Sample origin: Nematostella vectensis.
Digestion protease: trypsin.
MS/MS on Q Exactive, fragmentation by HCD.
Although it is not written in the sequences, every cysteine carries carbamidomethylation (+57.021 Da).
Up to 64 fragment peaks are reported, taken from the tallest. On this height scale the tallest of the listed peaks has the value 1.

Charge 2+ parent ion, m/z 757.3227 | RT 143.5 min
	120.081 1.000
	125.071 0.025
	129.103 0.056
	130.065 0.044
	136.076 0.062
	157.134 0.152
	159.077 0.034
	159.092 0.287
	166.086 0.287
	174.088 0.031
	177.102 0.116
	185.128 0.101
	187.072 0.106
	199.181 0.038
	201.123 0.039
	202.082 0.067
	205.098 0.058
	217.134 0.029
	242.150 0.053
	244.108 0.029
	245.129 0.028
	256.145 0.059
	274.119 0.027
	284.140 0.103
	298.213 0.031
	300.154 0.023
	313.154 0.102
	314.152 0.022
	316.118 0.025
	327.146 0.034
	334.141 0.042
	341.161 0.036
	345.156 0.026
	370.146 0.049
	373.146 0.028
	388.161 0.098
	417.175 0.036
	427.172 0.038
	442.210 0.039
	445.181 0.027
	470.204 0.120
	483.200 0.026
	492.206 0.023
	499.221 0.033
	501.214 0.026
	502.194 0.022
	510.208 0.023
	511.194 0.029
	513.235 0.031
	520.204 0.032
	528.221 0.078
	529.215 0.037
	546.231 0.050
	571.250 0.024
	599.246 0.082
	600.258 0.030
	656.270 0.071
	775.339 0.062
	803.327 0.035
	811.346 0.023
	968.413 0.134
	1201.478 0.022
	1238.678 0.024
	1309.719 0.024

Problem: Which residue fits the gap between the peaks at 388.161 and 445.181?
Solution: A difference of 57.020 is observed; it matches glycine (G), residue mass 57.021.

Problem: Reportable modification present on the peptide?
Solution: The answer is no.

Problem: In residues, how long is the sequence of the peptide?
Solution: Number of residues: 13.

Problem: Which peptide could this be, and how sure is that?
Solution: NSWGTPWGEEGFF, probability 99%

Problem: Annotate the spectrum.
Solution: immonium F at 120.081; immonium W at 159.092; y1 at 166.086; y8 at 968.413; internal PWGE at 470.204; internal GF-CO at 177.102; internal GE at 187.072; internal PW at 284.140; y2 at 313.154; b3 at 388.161; internal PWGEE at 599.246; b5-H2O at 528.221; internal PWGEEG at 656.270; b2 at 202.082; internal PW-CO at 256.145; internal GF at 205.098; b5 at 546.231; b3-H2O at 370.146; internal EGF at 334.141; internal WGTP at 442.210; b4-H2O at 427.172; internal PWG at 341.161; internal WGT-H2O at 327.146; internal GT at 159.077; y4 at 499.221; a2 at 174.088; internal WG at 244.108; internal SW at 274.119; b4 at 445.181; internal WGT at 345.156; b7-H2O at 811.346; b11 at 1201.478; internal WGEE at 502.194

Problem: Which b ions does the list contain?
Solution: b2, b3, b4, b5 and b11.

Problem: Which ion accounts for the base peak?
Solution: Ion immonium F is the peak at m/z 120.081: the immonium ion of phenylalanine.

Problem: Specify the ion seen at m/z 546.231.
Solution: It is b5 at m/z 546.231: the first 5 residues (NSWGT), charge 1+.